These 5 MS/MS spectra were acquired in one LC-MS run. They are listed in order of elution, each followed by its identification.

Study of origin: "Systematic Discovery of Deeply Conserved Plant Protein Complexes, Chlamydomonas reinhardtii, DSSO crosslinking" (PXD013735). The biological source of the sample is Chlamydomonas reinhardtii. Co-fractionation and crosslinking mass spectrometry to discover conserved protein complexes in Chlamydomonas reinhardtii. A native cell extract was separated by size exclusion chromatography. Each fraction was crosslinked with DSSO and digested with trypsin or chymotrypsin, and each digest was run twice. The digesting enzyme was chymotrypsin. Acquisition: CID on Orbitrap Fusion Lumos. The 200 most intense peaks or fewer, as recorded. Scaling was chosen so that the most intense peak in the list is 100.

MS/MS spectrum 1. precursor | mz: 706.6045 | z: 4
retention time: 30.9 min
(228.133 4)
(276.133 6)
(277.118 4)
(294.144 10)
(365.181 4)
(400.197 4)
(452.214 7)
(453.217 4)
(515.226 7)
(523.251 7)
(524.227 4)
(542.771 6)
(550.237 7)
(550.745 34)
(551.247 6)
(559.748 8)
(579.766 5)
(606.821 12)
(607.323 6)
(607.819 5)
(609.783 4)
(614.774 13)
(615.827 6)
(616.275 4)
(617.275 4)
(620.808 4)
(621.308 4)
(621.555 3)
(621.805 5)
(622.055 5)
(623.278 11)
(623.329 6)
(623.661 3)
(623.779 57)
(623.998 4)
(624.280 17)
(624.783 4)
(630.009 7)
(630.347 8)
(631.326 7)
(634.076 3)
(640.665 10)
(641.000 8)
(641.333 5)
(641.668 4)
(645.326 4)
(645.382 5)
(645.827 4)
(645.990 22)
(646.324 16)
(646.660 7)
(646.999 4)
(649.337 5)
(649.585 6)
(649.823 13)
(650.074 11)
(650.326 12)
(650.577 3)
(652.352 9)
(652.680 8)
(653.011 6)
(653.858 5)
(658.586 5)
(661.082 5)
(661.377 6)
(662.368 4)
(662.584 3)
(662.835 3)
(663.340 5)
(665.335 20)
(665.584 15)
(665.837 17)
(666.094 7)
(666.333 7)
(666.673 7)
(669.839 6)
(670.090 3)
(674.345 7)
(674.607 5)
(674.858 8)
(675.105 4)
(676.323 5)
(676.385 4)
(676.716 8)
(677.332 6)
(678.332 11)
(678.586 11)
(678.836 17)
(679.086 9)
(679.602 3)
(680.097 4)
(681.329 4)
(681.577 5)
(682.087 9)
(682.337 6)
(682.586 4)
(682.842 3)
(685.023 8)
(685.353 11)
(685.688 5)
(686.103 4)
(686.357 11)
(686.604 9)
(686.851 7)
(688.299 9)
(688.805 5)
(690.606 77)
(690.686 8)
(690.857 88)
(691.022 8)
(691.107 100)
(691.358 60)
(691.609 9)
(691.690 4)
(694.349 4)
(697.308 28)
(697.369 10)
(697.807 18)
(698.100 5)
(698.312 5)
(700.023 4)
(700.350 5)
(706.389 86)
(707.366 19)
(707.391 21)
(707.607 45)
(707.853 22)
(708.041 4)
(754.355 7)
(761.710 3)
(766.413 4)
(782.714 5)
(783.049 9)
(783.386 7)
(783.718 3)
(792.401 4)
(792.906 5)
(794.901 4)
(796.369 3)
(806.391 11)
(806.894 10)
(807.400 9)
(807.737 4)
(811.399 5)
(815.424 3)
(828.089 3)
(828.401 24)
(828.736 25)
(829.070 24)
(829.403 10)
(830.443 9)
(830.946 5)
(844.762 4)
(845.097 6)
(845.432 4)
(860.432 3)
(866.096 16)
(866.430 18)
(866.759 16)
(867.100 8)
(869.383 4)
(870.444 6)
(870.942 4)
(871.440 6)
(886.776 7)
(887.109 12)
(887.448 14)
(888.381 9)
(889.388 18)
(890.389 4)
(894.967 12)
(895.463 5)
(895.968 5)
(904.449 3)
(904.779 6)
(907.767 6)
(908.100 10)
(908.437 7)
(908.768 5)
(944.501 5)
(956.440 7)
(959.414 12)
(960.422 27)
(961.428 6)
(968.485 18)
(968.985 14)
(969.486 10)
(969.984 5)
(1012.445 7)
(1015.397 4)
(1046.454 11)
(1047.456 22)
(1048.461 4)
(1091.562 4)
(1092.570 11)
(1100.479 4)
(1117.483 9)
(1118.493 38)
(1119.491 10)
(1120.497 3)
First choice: INIHM[Oxidation]EDRSKELEKKEM[Oxidation]EKSGLF (high)
Ion assignments: p-CH4SO^4+ 2nd isotope at 691.107, p-CH4SO^4+ isotope at 690.857, p-CH4SO^4+ at 690.606, p-CH4SO^4+ 3rd isotope at 691.358, y(20)^3+ isotope at 828.736, y(20)^3+ at 828.401, y(20)^3+ 2nd isotope at 829.070, y(21)^3+ isotope at 866.430, y(22)^4+ 2nd isotope at 678.836, y(21)^3+ at 866.096, y(21)^3+ 2nd isotope at 866.759, b(22)^3+ 2nd isotope at 887.448, y(21)^4+ at 649.823, y(21)^4+ 2nd isotope at 650.326, y(10)^2+ at 606.821, b(22)^3+ isotope at 887.109, b(13)^2+ at 806.391, y(22)^4+ at 678.332, y(21)^4+ isotope at 650.074, y(22)^4+ isotope at 678.586, b(13)^2+ isotope at 806.894, y(20)^3+ 3rd isotope at 829.403, y(16)^3+ at 652.352, y(19)^3+ isotope at 783.049, b(13)^2+ 2nd isotope at 807.400, y(22)^4+ 3rd isotope at 679.086, y(17)^3+ at 690.686, y(17)^3+ isotope at 691.022, y(21)^3+ 3rd isotope at 867.100, y(19)^3+ 2nd isotope at 783.386, b(22)^3+ at 886.776, y(8) at 956.440, b(6) at 754.355, y(10)^2+ isotope at 607.323, b(15)^3+ at 623.329, b(14)^2+ 2nd isotope at 871.440, y(9)^2+ at 542.771, b(14)^2+ at 870.444, b(11)-H2O^2+ at 676.323, y(6)-NH3 at 663.340, y(19)^3+ at 782.714, y(20)^4+ isotope at 621.805, y(20)^4+ 2nd isotope at 622.055, y(13)^2+ isotope at 792.906, y(10)^2+ 2nd isotope at 607.819, b(15)^3+ 2nd isotope at 623.998, b(10)^2+ at 620.808, b(7) at 869.383, b(14)^2+ isotope at 870.942, b(2) at 228.133, y(13)^2+ at 792.401, b(10)^2+ isotope at 621.308, y(21)^4+ 3rd isotope at 650.577, b(15)^3+ isotope at 623.661, y(19)^3+ 3rd isotope at 783.718, y(20)^4+ at 621.555

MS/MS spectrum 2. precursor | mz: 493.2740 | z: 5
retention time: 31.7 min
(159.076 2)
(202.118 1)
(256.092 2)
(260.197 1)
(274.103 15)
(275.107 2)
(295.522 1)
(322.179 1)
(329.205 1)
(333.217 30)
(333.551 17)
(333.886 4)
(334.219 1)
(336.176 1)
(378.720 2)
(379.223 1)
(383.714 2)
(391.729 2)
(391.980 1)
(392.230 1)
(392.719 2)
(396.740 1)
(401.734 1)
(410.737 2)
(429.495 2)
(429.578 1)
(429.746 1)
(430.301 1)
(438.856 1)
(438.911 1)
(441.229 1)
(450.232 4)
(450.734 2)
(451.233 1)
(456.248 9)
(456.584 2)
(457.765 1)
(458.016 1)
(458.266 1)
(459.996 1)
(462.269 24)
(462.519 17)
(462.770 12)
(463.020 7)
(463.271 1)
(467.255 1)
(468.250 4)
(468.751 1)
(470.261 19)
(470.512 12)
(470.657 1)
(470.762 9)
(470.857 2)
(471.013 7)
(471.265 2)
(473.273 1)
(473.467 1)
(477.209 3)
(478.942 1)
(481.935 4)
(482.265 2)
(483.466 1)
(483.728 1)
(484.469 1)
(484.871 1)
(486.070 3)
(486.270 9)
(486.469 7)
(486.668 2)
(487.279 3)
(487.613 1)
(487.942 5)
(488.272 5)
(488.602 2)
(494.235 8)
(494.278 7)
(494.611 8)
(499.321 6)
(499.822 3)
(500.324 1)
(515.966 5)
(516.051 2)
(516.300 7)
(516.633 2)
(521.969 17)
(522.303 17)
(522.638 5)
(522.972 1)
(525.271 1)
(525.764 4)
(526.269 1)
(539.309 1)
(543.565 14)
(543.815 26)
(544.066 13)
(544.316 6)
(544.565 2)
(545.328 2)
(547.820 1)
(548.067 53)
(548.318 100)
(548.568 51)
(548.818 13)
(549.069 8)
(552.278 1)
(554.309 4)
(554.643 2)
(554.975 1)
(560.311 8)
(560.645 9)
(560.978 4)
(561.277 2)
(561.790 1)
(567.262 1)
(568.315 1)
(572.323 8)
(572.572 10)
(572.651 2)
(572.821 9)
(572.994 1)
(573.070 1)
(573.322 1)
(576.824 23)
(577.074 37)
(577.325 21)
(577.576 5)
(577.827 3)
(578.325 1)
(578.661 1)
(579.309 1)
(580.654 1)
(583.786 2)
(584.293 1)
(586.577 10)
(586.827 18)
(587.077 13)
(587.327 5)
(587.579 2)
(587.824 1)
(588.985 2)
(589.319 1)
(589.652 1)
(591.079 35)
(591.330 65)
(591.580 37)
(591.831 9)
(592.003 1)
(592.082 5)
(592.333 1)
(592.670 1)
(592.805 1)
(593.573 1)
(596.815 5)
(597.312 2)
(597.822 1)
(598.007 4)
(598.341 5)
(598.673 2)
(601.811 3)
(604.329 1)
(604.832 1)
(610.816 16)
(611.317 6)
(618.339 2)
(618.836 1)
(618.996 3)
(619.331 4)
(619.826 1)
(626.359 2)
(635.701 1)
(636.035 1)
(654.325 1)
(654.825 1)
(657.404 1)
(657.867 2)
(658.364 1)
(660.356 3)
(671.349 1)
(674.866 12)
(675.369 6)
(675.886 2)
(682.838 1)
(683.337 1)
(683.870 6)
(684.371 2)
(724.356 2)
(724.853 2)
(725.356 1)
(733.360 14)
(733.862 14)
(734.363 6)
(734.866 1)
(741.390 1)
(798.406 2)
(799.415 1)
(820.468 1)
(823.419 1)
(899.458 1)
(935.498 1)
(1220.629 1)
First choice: TGDQRLLDASHRDLRRARAAAL (high)
Ion assignments: y(10)-NH3^2+ at 548.318, y(9)^3+ at 333.217, y(14)^3+ at 521.969, y(14)^3+ isotope at 522.303, y(9)^3+ isotope at 333.551, b(3) at 274.103, b(13)^2+ at 733.360, b(13)^2+ isotope at 733.862, y(10)-NH3^2+ isotope at 548.818, y(15)^3+ isotope at 560.645, y(15)^3+ at 560.311, b(13)^2+ 2nd isotope at 734.363, y(9)^2+ at 499.321, y(16)^3+ isotope at 598.341, y(14)^3+ 2nd isotope at 522.638, y(16)^3+ at 598.007, b(8)^2+ at 450.232, y(15)^3+ 2nd isotope at 560.978, y(9)^3+ 2nd isotope at 333.886, y(9)^2+ isotope at 499.822, b(8)^2+ isotope at 450.734, y(16)^3+ 2nd isotope at 598.673, b(13)-NH3^2+ at 724.853, b(13)-H2O^2+ at 724.356, b(3)-H2O at 256.092, b(2) at 159.076, b(7)-H2O^2+ at 383.714, b(3) isotope at 275.107, b(7)^2+ at 392.719, y(8)^3+ at 295.522, y(14)^3+ 3rd isotope at 522.972, b(13)-NH3^2+ isotope at 725.356, b(13)^2+ 3rd isotope at 734.866, b(8) at 899.458, b(6)-NH3 at 654.325, b(6)^2+ at 336.176, b(8)^2+ 2nd isotope at 451.233, y(9)^3+ 3rd isotope at 334.219, b(6) at 671.349, b(8)-H2O^2+ at 441.229, y(9)^2+ 2nd isotope at 500.324, y(17)^3+ isotope at 636.035, y(17)^3+ at 635.701

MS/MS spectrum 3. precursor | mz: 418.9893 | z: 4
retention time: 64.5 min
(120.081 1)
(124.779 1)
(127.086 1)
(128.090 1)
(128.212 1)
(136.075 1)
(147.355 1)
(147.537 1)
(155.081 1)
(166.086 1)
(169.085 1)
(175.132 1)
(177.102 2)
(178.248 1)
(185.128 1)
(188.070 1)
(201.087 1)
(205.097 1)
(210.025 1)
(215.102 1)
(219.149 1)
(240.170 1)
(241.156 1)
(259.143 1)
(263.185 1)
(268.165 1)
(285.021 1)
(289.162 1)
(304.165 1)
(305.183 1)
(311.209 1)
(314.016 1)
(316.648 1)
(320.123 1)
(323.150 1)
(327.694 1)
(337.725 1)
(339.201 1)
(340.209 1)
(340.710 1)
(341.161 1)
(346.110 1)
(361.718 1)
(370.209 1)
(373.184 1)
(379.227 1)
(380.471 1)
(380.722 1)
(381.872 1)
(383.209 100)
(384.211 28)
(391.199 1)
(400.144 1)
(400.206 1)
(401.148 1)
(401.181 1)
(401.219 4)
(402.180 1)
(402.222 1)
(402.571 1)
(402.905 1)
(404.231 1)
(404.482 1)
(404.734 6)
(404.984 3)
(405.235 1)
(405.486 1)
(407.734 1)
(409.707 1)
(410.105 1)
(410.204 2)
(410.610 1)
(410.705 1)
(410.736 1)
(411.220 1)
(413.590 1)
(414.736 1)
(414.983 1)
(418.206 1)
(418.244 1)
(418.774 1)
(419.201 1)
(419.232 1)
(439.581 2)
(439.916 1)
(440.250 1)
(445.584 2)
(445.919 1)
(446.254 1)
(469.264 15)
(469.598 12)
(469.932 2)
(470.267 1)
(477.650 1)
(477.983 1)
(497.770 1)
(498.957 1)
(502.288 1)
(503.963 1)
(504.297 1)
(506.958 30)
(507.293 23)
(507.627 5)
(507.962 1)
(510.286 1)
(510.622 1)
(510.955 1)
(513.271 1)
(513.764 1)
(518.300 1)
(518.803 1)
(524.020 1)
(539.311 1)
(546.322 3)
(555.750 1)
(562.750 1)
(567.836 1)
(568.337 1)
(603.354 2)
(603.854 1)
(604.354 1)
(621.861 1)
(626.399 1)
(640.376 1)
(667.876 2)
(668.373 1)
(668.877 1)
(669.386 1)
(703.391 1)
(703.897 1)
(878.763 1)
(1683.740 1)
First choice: GPLAEAVARELAKKGY (high)
Ion assignments: y(14)^3+ at 506.958, y(14)^3+ isotope at 507.293, y(13)^3+ at 469.264, y(13)^3+ isotope at 469.598, y(7)^2+ at 404.734, y(14)^3+ 2nd isotope at 507.627, y(13)^3+ 2nd isotope at 469.932, y(11)^2+ at 603.354, y(12)^2+ at 667.876, y(12)^3+ at 445.584, y(12)^2+ isotope at 668.373, y(14)^4+ at 380.471, y(7)^2+ isotope at 405.235, b(3) at 268.165, y(11)^3+ at 402.571, y(14)^3+ 3rd isotope at 507.962, a(2) at 127.086, b(2) at 155.081, y(11)^2+ isotope at 603.854, y(13)^3+ 3rd isotope at 470.267, y(9)^2+ at 518.300, y(6)^2+ at 340.209, y(12)^3+ isotope at 445.919, y(14)^4+ isotope at 380.722, y(11)^3+ isotope at 402.905, p-NH3^4+ at 414.736, y(10)^2+ isotope at 568.337, y(9)^2+ isotope at 518.803, b(4) at 339.201, y(10)^2+ at 567.836, y(13)^2+ at 703.391, p-NH3^4+ isotope at 414.983, a(3) at 240.170, y(13)^2+ isotope at 703.897, y(11)^2+ 2nd isotope at 604.354, y(12)^2+ 2nd isotope at 668.877, b(10)^2+ at 497.770, y(15)^3+ at 539.311, y(12)^3+ 2nd isotope at 446.254, internal-PLAE at 411.220, y(6)^2+ isotope at 340.710, imm(Y) at 136.075, a(4) at 311.209, a(2) isotope at 128.090

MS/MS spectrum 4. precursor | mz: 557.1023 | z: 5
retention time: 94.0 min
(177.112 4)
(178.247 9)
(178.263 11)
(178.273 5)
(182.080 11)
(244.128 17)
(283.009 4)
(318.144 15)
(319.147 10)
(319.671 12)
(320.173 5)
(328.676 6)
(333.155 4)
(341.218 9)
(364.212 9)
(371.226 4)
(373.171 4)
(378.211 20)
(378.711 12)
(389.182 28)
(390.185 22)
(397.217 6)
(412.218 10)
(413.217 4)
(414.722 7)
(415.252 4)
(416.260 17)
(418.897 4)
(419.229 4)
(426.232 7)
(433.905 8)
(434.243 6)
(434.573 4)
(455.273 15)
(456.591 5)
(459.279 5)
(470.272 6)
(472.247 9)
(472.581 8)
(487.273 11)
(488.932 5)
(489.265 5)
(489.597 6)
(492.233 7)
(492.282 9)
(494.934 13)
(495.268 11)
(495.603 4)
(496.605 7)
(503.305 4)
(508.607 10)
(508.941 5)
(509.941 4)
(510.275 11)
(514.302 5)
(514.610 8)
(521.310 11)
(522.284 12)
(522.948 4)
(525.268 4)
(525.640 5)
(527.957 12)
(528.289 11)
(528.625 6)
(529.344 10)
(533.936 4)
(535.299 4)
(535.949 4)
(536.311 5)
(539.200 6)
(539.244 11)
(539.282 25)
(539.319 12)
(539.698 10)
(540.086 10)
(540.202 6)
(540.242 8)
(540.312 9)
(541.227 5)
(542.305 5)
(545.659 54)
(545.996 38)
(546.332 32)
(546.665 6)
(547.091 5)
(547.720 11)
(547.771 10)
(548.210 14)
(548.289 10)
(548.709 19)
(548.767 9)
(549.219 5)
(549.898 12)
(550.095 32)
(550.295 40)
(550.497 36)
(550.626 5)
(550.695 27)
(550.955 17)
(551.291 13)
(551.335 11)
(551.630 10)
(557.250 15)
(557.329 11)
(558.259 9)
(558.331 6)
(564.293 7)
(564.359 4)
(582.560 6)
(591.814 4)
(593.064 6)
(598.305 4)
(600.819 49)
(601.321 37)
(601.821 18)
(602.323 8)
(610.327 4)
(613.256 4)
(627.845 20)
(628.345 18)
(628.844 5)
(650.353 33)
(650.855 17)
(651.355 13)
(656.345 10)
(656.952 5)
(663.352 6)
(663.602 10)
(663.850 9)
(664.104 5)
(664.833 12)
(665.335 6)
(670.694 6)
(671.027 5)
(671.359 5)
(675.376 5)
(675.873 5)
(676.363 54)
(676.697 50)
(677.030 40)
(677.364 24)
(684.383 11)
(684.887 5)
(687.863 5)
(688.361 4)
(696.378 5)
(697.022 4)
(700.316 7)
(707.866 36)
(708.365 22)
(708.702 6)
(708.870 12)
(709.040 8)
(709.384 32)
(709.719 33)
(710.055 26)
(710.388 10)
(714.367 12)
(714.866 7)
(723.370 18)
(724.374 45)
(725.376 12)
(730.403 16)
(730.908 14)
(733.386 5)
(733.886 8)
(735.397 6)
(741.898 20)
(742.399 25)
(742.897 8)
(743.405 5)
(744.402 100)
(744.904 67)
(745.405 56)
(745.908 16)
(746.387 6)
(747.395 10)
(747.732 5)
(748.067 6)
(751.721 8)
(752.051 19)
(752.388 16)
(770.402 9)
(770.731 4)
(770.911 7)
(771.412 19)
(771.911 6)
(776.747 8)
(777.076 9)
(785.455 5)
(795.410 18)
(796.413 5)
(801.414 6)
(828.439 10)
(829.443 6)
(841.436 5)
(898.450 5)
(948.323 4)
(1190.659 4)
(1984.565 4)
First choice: RGLQSNVEKLELDVGRAEEEIRQL (high)
Ion assignments: y(17)^3+ at 676.363, y(17)^3+ isotope at 676.697, y(10)^2+ at 600.819, y(17)^3+ 2nd isotope at 677.030, y(10)^2+ isotope at 601.321, y(12)^2+ at 707.866, y(18)^3+ isotope at 709.719, y(11)^2+ at 650.353, y(18)^3+ at 709.384, y(18)^3+ 2nd isotope at 710.055, b(13)^2+ isotope at 742.399, y(17)^3+ 3rd isotope at 677.364, y(12)^2+ isotope at 708.365, b(7)^2+ at 378.211, b(13)^2+ at 741.898, b(11)^2+ at 627.845, b(20)^3+ isotope at 752.051, y(10)^2+ 2nd isotope at 601.821, b(11)^2+ isotope at 628.345, y(3) at 416.260, y(11)^2+ isotope at 650.855, b(20)^3+ 2nd isotope at 752.388, b(4) at 455.273, y(11)^2+ 2nd isotope at 651.355, b(13)^3+ at 494.934, b(6)-H2O^2+ at 319.671, y(12)^2+ 2nd isotope at 708.870, b(14)^3+ at 527.957, b(7)^2+ isotope at 378.711, b(14)^3+ isotope at 528.289, b(13)^3+ isotope at 495.268, b(12)^2+ at 684.383, y(4) at 529.344, b(6) at 656.345, y(18)^3+ 3rd isotope at 710.388, y(19)^3+ at 747.395, y(12)^3+ at 472.247, y(6)-NH3 at 770.402, b(13)-NH3^2+ isotope at 733.886, b(13)^2+ 2nd isotope at 742.897, y(11)^3+ at 433.905, y(10)^2+ 3rd isotope at 602.323, b(20)^3+ at 751.721, y(12)^3+ isotope at 472.581, b(14)^3+ 2nd isotope at 528.625, y(11)^3+ isotope at 434.243, b(6)^2+ at 328.676, y(19)^3+ 2nd isotope at 748.067, b(5) at 542.305, b(12)-H2O^2+ at 675.376, b(11)^2+ 2nd isotope at 628.844, b(12)^2+ isotope at 684.887, b(13)^2+ 3rd isotope at 743.405, y(19)^3+ isotope at 747.732, b(12)^3+ at 456.591, b(13)-NH3^2+ at 733.386, b(12)-H2O^2+ isotope at 675.873, b(6)-H2O^2+ isotope at 320.173, internal-EKL at 371.226, y(10)-H2O^2+ at 591.814, b(11)^3+ isotope at 419.229, b(13)^3+ 2nd isotope at 495.603, b(11)^3+ at 418.897, y(11)^3+ 2nd isotope at 434.573

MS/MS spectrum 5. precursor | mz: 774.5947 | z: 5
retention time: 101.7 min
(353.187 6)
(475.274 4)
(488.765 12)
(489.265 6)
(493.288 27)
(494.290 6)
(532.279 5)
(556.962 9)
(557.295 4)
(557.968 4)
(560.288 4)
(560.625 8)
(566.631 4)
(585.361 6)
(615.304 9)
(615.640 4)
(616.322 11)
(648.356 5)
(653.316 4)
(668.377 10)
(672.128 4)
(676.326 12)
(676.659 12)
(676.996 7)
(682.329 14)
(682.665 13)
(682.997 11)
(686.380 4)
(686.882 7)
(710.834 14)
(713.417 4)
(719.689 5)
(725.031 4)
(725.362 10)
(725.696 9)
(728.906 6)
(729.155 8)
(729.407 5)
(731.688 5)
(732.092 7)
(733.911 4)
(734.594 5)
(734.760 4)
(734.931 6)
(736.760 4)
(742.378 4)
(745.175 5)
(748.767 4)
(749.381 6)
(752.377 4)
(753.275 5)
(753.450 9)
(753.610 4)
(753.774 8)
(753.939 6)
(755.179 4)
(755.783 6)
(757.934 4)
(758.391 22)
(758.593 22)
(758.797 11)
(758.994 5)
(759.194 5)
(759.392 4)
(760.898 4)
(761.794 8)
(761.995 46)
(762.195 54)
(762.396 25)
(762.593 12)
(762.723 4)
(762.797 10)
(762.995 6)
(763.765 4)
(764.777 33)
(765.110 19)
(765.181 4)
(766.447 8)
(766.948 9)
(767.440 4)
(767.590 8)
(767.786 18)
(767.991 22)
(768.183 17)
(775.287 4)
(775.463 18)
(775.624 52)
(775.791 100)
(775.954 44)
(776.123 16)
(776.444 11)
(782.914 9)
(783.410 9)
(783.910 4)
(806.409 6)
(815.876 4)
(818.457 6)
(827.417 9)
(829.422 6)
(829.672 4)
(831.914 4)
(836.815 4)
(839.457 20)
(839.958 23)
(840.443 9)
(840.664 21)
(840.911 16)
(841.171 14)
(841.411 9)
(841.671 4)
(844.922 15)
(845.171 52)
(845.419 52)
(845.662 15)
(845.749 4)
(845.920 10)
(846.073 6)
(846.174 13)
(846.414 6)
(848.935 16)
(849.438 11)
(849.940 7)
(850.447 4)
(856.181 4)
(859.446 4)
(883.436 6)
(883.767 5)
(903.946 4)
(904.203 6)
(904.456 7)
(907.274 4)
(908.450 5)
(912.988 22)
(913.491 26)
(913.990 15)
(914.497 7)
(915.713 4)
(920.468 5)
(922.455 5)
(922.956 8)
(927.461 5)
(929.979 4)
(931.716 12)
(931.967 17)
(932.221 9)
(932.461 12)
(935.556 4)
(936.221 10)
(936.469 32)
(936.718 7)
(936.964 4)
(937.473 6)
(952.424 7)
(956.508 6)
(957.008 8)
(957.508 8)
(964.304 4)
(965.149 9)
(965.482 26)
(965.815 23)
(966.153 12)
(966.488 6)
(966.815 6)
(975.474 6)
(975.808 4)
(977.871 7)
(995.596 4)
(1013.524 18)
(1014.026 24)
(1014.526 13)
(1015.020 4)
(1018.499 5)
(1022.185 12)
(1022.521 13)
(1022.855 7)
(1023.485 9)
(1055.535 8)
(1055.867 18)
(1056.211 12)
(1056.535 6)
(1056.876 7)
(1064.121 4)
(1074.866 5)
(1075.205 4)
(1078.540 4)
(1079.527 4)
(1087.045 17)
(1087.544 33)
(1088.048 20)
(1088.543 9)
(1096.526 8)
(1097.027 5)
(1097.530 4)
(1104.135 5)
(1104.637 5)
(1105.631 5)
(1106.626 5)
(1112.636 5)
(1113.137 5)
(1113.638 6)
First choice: KQVHPDTGISSKAM[Oxidation]SIM[Oxidation]NSFINDIFEKVATEASKL (high)
Ion assignments: y(19)^2+ isotope at 1087.544, b(4) at 493.288, y(26)^3+ isotope at 965.482, y(16)^2+ isotope at 913.491, y(18)^2+ isotope at 1014.026, y(15)^2+ isotope at 839.958, y(26)^3+ 2nd isotope at 965.815, y(16)^2+ at 912.988, y(19)^2+ 2nd isotope at 1088.048, y(15)^2+ at 839.457, y(29)^3+ isotope at 1055.867, y(18)^2+ at 1013.524, y(19)^2+ at 1087.045, b(16)^2+ at 848.935, y(16)^2+ 2nd isotope at 913.990, b(19)^3+ at 682.329, y(18)^2+ 2nd isotope at 1014.526, b(19)^3+ isotope at 682.665, y(26)^3+ 3rd isotope at 966.153, b(9)^2+ at 488.765, b(16)^2+ isotope at 849.438, b(19)^3+ 2nd isotope at 682.997, y(19)^3+ isotope at 725.362, y(12)^2+ at 668.377, y(26)^3+ at 965.149, y(19)^3+ 2nd isotope at 725.696, y(19)^2+ 3rd isotope at 1088.543, b(17)^3+ at 615.304, y(14)^2+ isotope at 783.410, y(14)^2+ at 782.914, y(17)^2+ isotope at 957.008, y(29)^3+ at 1055.535, b(20)^2+ at 1096.526, p-CH4SO^5+ at 761.794, y(17)^2+ 2nd isotope at 957.508, b(17)^2+ isotope at 922.956, y(16)^2+ 3rd isotope at 914.497, b(16)^2+ 2nd isotope at 849.940, b(6)^2+ at 353.187, y(8) at 818.457, b(9)^2+ isotope at 489.265, b(4) isotope at 494.290, b(7) at 806.409, y(17)^2+ at 956.508, b(17)^2+ at 922.455, b(20)^2+ isotope at 1097.027, y(6) at 648.356, b(10)^2+ at 532.279, y(19)^3+ at 725.031, b(4)-H2O at 475.274, b(16)^2+ 3rd isotope at 850.447, y(19)-NH3^2+ at 1078.540, y(14)^2+ 2nd isotope at 783.910, b(18)^3+ at 653.316, y(18)^2+ 3rd isotope at 1015.020, b(17)^3+ isotope at 615.640, b(20)^2+ 2nd isotope at 1097.530